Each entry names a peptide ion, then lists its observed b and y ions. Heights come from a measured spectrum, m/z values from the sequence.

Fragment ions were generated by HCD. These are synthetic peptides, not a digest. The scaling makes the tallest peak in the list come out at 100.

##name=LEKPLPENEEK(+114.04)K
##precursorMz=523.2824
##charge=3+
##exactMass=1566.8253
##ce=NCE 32
|| mz || Relative || annotation ||
|| 147.113 || 20 || y(1) ||
|| 243.134 || 70 || b(2) ||
|| 291.186 || 8 || b(5)^2 ||
|| 339.713 || 23 || b(6)^2 ||
|| 371.229 || 15 || b(3) ||
|| 381.193 || 7 || y(5)^2 ||
|| 389.251 || 39 || y(2) ||
|| 404.234 || 19 || b(7)^2 ||
|| 468.282 || 34 || b(4) ||
|| 494.241 || 88 || y(7)^2 ||
|| 518.293 || 46 || y(3) ||
|| 581.366 || 95 || b(5) ||
|| 599.309 || 32 || y(9)^2 ||
|| 647.336 || 53 || y(4) ||
|| 663.357 || 85 || y(10)^2 ||
|| 727.878 || 56 || y(11)^2 ||
|| 761.379 || 91 || y(5) ||
|| 807.461 || 23 || b(7) ||
|| 890.421 || 30 || y(6) ||
|| 921.504 || 10 || b(8) ||
|| 987.474 || 100 || y(7) ||
|| 1179.589 || 9 || b(10) ||
|| 1197.611 || 22 || y(9) ||

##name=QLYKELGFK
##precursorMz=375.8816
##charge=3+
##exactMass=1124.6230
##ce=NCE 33
|| mz || Relative || annotation ||
|| 147.113 || 98 || y(1) ||
|| 232.647 || 3 || y(4)^2 ||
|| 242.150 || 5 || b(2) ||
|| 294.181 || 42 || y(2) ||
|| 351.203 || 100 || y(3) ||
|| 361.216 || 6 || y(6)^2 ||
|| 405.213 || 3 || b(3) ||
|| 442.747 || 8 || y(7)^2 ||
|| 464.287 || 49 || y(4) ||
|| 490.266 || 3 || b(8)^2 ||
|| 593.329 || 46 || y(5) ||
|| 721.424 || 31 || y(6) ||
|| 884.488 || 5 || y(7) ||

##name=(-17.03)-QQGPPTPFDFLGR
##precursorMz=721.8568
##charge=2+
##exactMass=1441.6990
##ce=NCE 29
|| mz || Relative || annotation ||
|| 175.119 || 3 || y(1) ||
|| 232.140 || 17 || y(2) ||
|| 297.119 || 8 || b(3) ||
|| 345.224 || 6 || y(3) ||
|| 394.172 || 8 || b(4) ||
|| 426.224 || 1 || y(7)^2 ||
|| 491.225 || 1 || b(5) ||
|| 492.293 || 8 || y(4) ||
|| 525.274 || 1 || y(9)^2 ||
|| 573.801 || 32 || y(10)^2 ||
|| 592.273 || 17 || b(6) ||
|| 602.311 || 4 || y(11)^2 ||
|| 607.320 || 7 || y(5) ||
|| 754.388 || 3 || y(6) ||
|| 851.441 || 100 || y(7) ||
|| 952.489 || 6 || y(8) ||
|| 1049.542 || 20 || y(9) ||
|| 1146.594 || 3 || y(10) ||
|| 1203.616 || 1 || y(11) ||

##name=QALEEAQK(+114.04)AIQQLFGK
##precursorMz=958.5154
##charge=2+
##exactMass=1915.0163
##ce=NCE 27
|| mz || Relative || annotation ||
|| 147.113 || 6 || y(1) ||
|| 200.103 || 18 || b(2) ||
|| 204.134 || 50 || y(2) ||
|| 313.187 || 29 || b(3) ||
|| 351.203 || 88 || y(3) ||
|| 442.230 || 17 || b(4) ||
|| 464.287 || 33 || y(4) ||
|| 571.272 || 27 || b(5) ||
|| 592.345 || 51 || y(5) ||
|| 637.864 || 7 || y(10)^2 ||
|| 642.309 || 19 || b(6) ||
|| 673.383 || 10 || y(11)^2 ||
|| 720.404 || 85 || y(6) ||
|| 737.904 || 15 || y(12)^2 ||
|| 770.368 || 21 || b(7) ||
|| 783.418 || 8 || b(13)^2 ||
|| 802.426 || 21 || y(13)^2 ||
|| 833.488 || 49 || y(7) ||
|| 856.952 || 8 || b(14)^2 ||
|| 858.968 || 51 || y(14)^2 ||
|| 894.486 || 18 || y(15)^2 ||
|| 904.525 || 100 || y(8) ||
|| 1012.506 || 34 || b(8) ||
|| 1083.543 || 19 || b(9) ||
|| 1146.663 || 61 || y(9) ||
|| 1196.627 || 25 || b(10) ||
|| 1274.722 || 45 || y(10) ||
|| 1324.686 || 14 || b(11) ||
|| 1345.759 || 58 || y(11) ||
|| 1474.801 || 38 || y(12) ||
|| 1565.828 || 17 || b(13) ||
|| 1603.844 || 17 || y(13) ||
|| 1716.928 || 12 || y(14) ||

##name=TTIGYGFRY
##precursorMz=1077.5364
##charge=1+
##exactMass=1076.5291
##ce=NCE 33
|| mz || Relative || annotation ||
|| 203.103 || 33 || b(2) ||
|| 316.187 || 7 || b(3) ||
|| 338.182 || 22 || y(2) ||
|| 373.208 || 70 || b(4) ||
|| 485.251 || 17 || y(3) ||
|| 536.271 || 23 || b(5) ||
|| 542.272 || 25 || y(4) ||
|| 593.293 || 10 || b(6) ||
|| 705.336 || 24 || y(5) ||
|| 740.361 || 9 || b(7) ||
|| 762.357 || 29 || y(6) ||
|| 875.441 || 23 || y(7) ||
|| 896.462 || 100 || b(8) ||
|| 976.489 || 21 || y(8) ||

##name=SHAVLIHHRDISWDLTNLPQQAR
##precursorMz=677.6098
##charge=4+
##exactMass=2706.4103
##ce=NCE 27
|| mz || Relative || annotation ||
|| 175.119 || 3 || y(1) ||
|| 225.098 || 6 || b(2) ||
|| 296.135 || 3 || b(3) ||
|| 300.167 || 25 || y(5)^2 ||
|| 356.709 || 3 || y(6)^2 ||
|| 374.215 || 3 || y(3) ||
|| 502.273 || 6 || y(4) ||
|| 508.288 || 1 || b(5) ||
|| 556.618 || 17 || b(14)^3 ||
|| 594.313 || 9 || b(15)^3 ||
|| 599.326 || 100 || y(5) ||
|| 621.372 || 1 || b(6) ||
|| 627.995 || 9 || b(16)^3 ||
|| 650.670 || 3 || y(16)^3 ||
|| 666.010 || 20 || b(17)^3 ||
|| 671.349 || 7 || y(11)^2 ||
|| 703.704 || 6 || b(18)^3 ||
|| 712.410 || 10 || y(6) ||
|| 776.910 || 1 || b(13)^2 ||
|| 826.453 || 17 || y(7) ||
|| 834.424 || 22 || b(14)^2 ||
|| 890.966 || 17 || b(15)^2 ||
|| 927.501 || 6 || y(8) ||
|| 941.490 || 6 || b(16)^2 ||
|| 998.511 || 36 || b(17)^2 ||
|| 1055.053 || 7 || b(18)^2 ||

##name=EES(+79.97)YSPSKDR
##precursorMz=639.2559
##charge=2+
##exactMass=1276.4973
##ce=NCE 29
|| mz || Relative || annotation ||
|| 175.119 || 23 || y(1) ||
|| 259.092 || 5 || b(2) ||
|| 290.146 || 9 || y(2) ||
|| 301.666 || 5 || y(5)^2 ||
|| 345.182 || 7 || y(6)^2 ||
|| 418.241 || 4 || y(3) ||
|| 426.714 || 8 || y(7)^2 ||
|| 505.273 || 6 || y(4) ||
|| 510.213 || 12 || y(8)^2 ||
|| 602.326 || 100 || y(5) ||
|| 689.358 || 61 || y(6) ||
|| 852.421 || 22 || y(7) ||

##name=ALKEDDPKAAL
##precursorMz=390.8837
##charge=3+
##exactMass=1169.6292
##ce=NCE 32
|| mz || Relative || annotation ||
|| 132.102 || 91 || y(1) ||
|| 185.128 || 27 || b(2) ||
|| 203.139 || 19 || y(2) ||
|| 250.166 || 31 || y(5)^2 ||
|| 274.176 || 3 || y(3) ||
|| 279.150 || 3 || b(5)^2 ||
|| 313.223 || 8 || b(3) ||
|| 336.664 || 4 || b(6)^2 ||
|| 402.271 || 29 || y(4) ||
|| 442.266 || 24 || b(4) ||
|| 449.237 || 11 || b(8)^2 ||
|| 484.756 || 29 || b(9)^2 ||
|| 493.761 || 23 || y(9)^2 ||
|| 499.324 || 100 || y(5) ||
|| 520.275 || 11 || b(10)^2 ||
|| 550.303 || 5 || y(10)^2 ||
|| 557.293 || 32 || b(5) ||
|| 614.351 || 3 || y(6) ||
|| 672.320 || 100 || b(6) ||
|| 729.378 || 4 || y(7) ||
|| 769.373 || 6 || b(7) ||
|| 858.420 || 10 || y(8) ||
|| 897.468 || 4 || b(8) ||
|| 968.505 || 3 || b(9) ||
|| 986.515 || 1 || y(9) ||